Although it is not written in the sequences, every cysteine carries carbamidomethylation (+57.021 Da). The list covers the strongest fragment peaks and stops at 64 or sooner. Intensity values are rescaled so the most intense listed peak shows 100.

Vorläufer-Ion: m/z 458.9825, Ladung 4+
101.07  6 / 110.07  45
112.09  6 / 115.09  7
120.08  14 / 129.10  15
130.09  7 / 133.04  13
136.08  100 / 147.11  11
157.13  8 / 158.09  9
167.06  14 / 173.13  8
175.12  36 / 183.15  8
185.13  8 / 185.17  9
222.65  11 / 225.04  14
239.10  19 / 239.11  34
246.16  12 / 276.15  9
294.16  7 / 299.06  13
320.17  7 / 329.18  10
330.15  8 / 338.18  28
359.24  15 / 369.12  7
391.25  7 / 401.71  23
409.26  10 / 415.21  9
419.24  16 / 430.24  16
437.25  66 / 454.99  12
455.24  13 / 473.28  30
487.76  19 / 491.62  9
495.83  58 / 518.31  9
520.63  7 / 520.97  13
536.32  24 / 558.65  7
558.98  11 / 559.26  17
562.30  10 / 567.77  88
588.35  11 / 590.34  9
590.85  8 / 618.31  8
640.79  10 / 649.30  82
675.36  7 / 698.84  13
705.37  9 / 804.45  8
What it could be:
- HTVVVYCDRDTQLAR, probability 99%
Modified residues: only the fixed ones; Calculated mass: 1831.8999 Da; Organism: Homo sapiens
Fragment matches: [(101.07, "imm(Q)"), (110.07, "imm(H)"), (112.09, "imm(R-NH3)"), (133.04, "imm(C(cam))"), (136.08, "imm(Y)"), (157.13, "int. LA-CO"), (158.09, "y1-NH3"), (175.12, "y1"), (185.13, "int. LA"), (239.11, "b2"), (246.16, "y2"), (320.17, "b3-H2O"), (338.18, "b3"), (359.24, "y3"), (409.26, "a4"), (419.24, "b4-H2O"), (430.24, "y7²⁺"), (437.25, "b4"), (487.76, "y8²⁺"), (518.31, "b5-H2O"), (536.32, "b5"), (559.26, "y9-NH3²⁺"), (567.77, "y9²⁺"), (588.35, "y5"), (640.79, "y10-NH3²⁺"), (649.30, "y10²⁺"), (698.84, "y11²⁺")]

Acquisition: Sample source (organism): Homo sapiens. Sample details: material: bladder tissue; method: LC-MS/MS, Q Exactive HF. Protease used: trypsin. Precursor fragmentation: HCD.